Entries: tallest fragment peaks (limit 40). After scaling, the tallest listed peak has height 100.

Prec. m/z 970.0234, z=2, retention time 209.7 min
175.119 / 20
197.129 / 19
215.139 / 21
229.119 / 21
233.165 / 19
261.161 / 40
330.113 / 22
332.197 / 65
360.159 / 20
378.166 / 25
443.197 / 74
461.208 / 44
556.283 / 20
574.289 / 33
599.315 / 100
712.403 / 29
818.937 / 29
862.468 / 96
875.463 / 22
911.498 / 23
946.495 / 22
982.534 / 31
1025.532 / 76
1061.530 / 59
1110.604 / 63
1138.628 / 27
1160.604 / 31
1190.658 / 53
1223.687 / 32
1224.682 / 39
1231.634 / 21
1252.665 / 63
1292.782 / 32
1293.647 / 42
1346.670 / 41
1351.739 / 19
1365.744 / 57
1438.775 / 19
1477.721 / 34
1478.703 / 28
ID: IDMTILNLYPFEATVAK (prob. 90%)
Chemical formula: C90H143N19O26S
Intensity explained: 33%
Backbone bonds with an ion: 7 of 16
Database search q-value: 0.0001
Neutral mass: 1938.032 Da
Order taken from the database: I1-D2, N7-L8, P10-K17
Fragment annotation:
y8: 862.468
y9: 1025.532
y11: 1252.665
y12: 1365.744
b2: 229.119
b3: 360.159
b4: 461.208
b5: 574.289
b4-18: 443.197
b5-18: 556.283
Looks chimeric with: LTSPTSQIQAYVFDVIR (2+, m/z 969.52): y1 175.119, b2 215.139, y7 911.498, y8 982.534, y9 1110.604, y10 1223.687, y11 1351.739, y12 1438.775

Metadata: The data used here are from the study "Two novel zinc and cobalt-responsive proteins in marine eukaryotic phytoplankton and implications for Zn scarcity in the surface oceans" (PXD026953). Digestion protease: trypsin. The data come from Q Exactive.